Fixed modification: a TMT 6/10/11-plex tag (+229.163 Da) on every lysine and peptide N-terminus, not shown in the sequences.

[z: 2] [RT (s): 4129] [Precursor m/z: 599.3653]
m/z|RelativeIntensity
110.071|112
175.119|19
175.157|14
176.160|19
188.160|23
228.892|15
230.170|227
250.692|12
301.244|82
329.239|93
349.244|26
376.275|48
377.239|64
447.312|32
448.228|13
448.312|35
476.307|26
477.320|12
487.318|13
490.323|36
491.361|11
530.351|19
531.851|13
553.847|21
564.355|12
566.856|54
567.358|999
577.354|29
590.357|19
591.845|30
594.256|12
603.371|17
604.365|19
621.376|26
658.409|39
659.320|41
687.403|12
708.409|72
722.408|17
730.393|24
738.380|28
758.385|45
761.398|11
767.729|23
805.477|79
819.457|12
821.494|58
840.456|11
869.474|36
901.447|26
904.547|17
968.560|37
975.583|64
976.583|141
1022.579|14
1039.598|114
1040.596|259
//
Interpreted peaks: y1 = 376.275; y2 = 477.320; y3 = 564.355; y4 = 621.376; y5 = 708.409; y6 = 821.494; b1 = 377.239; b2 = 490.323; b3 = 577.354; y4-H2O = 603.371; a1 = 349.244; parent-H2O 2+ = 590.357; intact tag = 230.170
Assignment: FISGSTK - 0.90
PTMs: only the fixed ones
Formula: C49[13C]8H94N10[15N]2O15
Error: -0.9 ppm
Share of listed intensity explained: 19%
Bonds covered: 6 of 6
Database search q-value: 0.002
Protein match: Large ribosomal subunit protein bL31B (rpmE2, A0AAC9M2D8)
Location: 23-29

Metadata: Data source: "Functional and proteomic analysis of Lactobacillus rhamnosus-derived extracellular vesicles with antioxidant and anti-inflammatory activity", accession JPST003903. Species of origin: Lacticaseibacillus rhamnosus. Sample conditions: strain: BS-Pro-8 (KCTC 15876BP); material: bacterial vesicles (extracellular vesicles and cell-derived vesicles, pooled); method: TMT 6-plex, nano-LC C18, Orbitrap Exploris 480; tmt channels: extracellular vesicles and cell-derived vesicles. Peptides were generated by digestion with trypsin. Fragmentation mode: HCD.